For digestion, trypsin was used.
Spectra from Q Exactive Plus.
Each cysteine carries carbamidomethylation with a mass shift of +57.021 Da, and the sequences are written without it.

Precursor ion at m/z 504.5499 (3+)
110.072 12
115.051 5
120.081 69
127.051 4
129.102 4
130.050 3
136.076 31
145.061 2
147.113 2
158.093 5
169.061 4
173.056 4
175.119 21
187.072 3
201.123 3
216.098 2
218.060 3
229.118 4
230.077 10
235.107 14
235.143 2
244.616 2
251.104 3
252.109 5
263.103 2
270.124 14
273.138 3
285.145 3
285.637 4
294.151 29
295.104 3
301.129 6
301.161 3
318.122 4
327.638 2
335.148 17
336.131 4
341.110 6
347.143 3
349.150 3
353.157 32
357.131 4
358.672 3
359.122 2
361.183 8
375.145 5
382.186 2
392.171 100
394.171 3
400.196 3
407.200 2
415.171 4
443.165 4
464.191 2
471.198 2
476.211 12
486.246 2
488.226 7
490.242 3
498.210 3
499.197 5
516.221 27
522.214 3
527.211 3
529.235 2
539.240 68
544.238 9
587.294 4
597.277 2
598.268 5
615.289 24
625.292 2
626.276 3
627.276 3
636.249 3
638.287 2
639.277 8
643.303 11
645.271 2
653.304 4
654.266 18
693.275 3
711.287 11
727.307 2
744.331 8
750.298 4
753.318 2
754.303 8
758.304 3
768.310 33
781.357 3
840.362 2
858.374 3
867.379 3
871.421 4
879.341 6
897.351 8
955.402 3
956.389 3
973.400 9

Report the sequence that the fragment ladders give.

The precursor m/z of 504.5499 at charge 3+ translates to a neutral mass of 1510.628 Da.

Starting from water plus a proton (19.018), the y series reads from the C-terminus:
y1 175.119: +156.101 = R
y2 335.148: +160.029 = C(+57.02)
y3 392.171: +57.023 = G
y4 539.240: +147.069 = F
y5 654.266: +115.026 = D
y6 711.287: +57.021 = G
y7 768.310: +57.023 = G
y8 897.351: +129.041 = E
Remaining mass between the last y ion and MH+: 614.28 = an unassigned stretch

We read the b series from the N-terminus, starting from a proton (1.007):
b2 216.098: +215.091 = a mass that would fit N + T, or Q + S
b3 353.157: +137.059 = H
b4 516.221: +163.064 = Y
b5 615.289: +99.068 = V
b6 744.331: +129.042 = E
b? 858.374: +114.043 = a mass that would fit N, or G + G
b? 973.400: +115.026 = D

Partial sequence: [gap 215.091]HYVEGGDFGCR.

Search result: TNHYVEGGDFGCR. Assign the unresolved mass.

- TN: calculated 215.091, observed 215.091
Total: 1510.626 Da calculated, 1510.628 Da from the precursor.

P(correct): 99%
Assigned peaks: [(175.119, "y1"), (335.148, "y2"), (392.171, "y3"), (539.240, "y4"), (270.124, "y4^2"), (654.266, "y5"), (327.638, "y5^2"), (711.287, "y6"), (768.310, "y7"), (897.351, "y8"), (216.098, "b2"), (353.157, "b3"), (516.221, "b4"), (615.289, "b5"), (744.331, "b6"), (858.374, "b8"), (973.400, "b9"), (158.093, "y1-17"), (318.122, "y2-17"), (375.145, "y3-17"), (522.214, "y4-17"), (693.275, "y6-18"), (347.143, "y6-18^2"), (750.298, "y7-18"), (879.341, "y8-18"), (336.131, "b3-17"), (498.210, "b4-18"), (499.197, "b4-17"), (597.277, "b5-18"), (598.268, "b5-17"), (727.307, "b6-17"), (840.362, "b8-18"), (488.226, "a4"), (587.294, "a5"), (115.051, "int(GG)"), (145.061, "int(GD-28)"), (169.061, "int(EG-18)"), (173.056, "int(GD)"), (187.072, "int(EG)"), (201.123, "int(VE-28)"), (218.060, "int(GC)"), (229.118, "int(VE)"), (230.077, "int(GGD)"), (235.107, "int(DF-28)"), (252.109, "int(NH)"), (263.103, "int(DF)"), (301.129, "int(HY)"), (359.122, "int(EGGD)"), (400.196, "int(HYV)"), (415.171, "int(NHY)"), (110.072, "imm. H"), (120.081, "imm. F"), (136.076, "imm. Y")]
Another precursor seems to contribute: KGDNEVIDYNGER (3+, m/z 503.57): y3 361.183, b5 544.238, y5 638.287, b6 643.303, y6 753.318, b8 871.421